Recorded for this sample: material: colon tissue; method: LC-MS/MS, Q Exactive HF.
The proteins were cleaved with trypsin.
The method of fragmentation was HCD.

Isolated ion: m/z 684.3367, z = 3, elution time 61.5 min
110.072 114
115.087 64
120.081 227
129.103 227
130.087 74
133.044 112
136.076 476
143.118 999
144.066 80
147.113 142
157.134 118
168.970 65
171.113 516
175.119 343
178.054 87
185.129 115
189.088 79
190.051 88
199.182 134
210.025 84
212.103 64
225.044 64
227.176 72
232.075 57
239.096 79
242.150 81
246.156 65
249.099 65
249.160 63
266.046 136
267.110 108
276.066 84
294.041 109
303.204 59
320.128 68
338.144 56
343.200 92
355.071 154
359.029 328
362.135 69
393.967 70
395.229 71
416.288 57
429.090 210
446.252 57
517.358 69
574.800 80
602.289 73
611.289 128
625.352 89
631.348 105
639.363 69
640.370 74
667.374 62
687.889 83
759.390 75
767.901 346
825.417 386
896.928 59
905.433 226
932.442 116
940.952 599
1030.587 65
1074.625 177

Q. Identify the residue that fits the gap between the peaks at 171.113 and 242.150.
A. The distance between the peaks is 71.037, which fits the residue mass of alanine (A), 71.037.

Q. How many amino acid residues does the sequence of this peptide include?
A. Length: 16 residues.

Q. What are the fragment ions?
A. 175.119 -> y1, 446.252 -> y6(2+), 574.800 -> y8(2+), 631.348 -> y9(2+), 687.889 -> y10(2+), 767.901 -> y11(2+), 825.417 -> y12(2+), 905.433 -> y13(2+), 940.952 -> y14(2+), 171.113 -> b2, 242.150 -> b3, 759.390 -> y11-NH3(2+), 896.928 -> y13-NH3(2+), 932.442 -> y14-NH3(2+), 143.118 -> a2, 199.182 -> LL-CO internal, 227.176 -> LL internal, 232.075 -> AC(cam) internal, 249.099 -> EH-H2O internal, 267.110 -> EH internal, 276.066 -> C(cam)D internal, 110.072 -> H immonium, 120.081 -> F immonium, 133.044 -> C(cam) immonium, 136.076 -> Y immonium

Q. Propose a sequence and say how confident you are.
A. AVAC(cam)DC(cam)LLQEHFYLRR (confident, 99%)